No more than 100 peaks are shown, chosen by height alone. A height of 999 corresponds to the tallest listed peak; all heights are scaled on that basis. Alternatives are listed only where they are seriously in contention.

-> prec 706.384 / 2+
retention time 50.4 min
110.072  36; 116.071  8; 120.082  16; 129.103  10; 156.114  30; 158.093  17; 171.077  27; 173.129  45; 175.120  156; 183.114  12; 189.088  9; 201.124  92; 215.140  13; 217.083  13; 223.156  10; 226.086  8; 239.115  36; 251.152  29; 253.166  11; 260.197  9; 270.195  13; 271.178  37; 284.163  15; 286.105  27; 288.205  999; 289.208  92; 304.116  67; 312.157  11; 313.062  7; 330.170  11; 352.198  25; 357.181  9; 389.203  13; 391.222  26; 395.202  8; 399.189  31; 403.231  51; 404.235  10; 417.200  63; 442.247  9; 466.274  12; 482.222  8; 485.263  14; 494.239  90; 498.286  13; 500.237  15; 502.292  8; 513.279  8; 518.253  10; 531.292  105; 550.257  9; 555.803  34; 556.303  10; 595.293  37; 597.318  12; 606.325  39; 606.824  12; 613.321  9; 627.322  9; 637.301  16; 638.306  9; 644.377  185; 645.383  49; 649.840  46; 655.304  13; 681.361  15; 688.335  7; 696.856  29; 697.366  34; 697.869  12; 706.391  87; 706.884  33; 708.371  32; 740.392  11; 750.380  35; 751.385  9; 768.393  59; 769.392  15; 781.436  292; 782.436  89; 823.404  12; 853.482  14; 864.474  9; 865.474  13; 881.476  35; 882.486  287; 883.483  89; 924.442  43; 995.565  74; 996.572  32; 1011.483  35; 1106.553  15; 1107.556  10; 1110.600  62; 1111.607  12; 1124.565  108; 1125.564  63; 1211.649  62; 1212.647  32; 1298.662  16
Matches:
#1 ISTDLTHLQDLR (99%)
Theoretical neutral mass: 1410.7467 Da
Intensity explained: 86%
Protein's organism: Homo sapiens
Neutral mass: 1410.753 Da
Annotation: y(2) 288.205; y(6) 781.436; y(7) 882.486; y(5) 644.377; y(1) 175.120; b(10) 1124.565; y(4) 531.292; y(2) 13C 289.208; b(2) 201.124; internal HLQD 494.239; y(7) 13C 883.483; y(6) 13C 782.436; y(8) 995.565; internal STD 304.116; b(10) 13C 1125.564; b(4) 417.200; y(10) 1211.649; y(9) 1110.600; b(7) 768.393; y(3) 403.231; y(5) 13C 645.383; y(11)++ 649.840; a(2) 173.129; y(10)++ 606.325; y(2)-NH3 271.178; H immonium 110.072; internal TH 239.115; b(7)-H2O 750.380; b(8) 881.476; y(9)++ 555.803; y(8) 13C 996.572; y(10) 13C 1212.647; b(4)-H2O 399.189; internal HL 251.152; internal ST-H2O 171.077; internal STD-H2O 286.105; y(6)++ 391.222; internal LTH 352.198; y(1)-NH3 158.093; b(3)-H2O 284.163; b(10)-H2O 1106.553; b(7) 13C 769.392; a(8) 853.482; internal TD 217.083; y(8)++ 498.286; y(2)-H2O 270.195; a(4) 389.203; internal LT 215.140; b(2)-H2O 183.114; y(9) 13C 1111.607; y(10)++ 13C 606.824; y(10)-H2O++ 597.318; internal TDL-H2O 312.157; internal TDL 330.170; y(3) 13C 404.235; internal HL-CO 223.156; y(9)++ 13C 556.303; b(10)-H2O 13C 1107.556; y(7)-H2O 864.474; internal ST 189.088; b(7)-H2O 13C 751.385; b(6)-H2O 613.321; internal LQD 357.181; y(4)-H2O 513.279

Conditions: Sample source (organism): Homo sapiens. MS/MS fragmentation: HCD.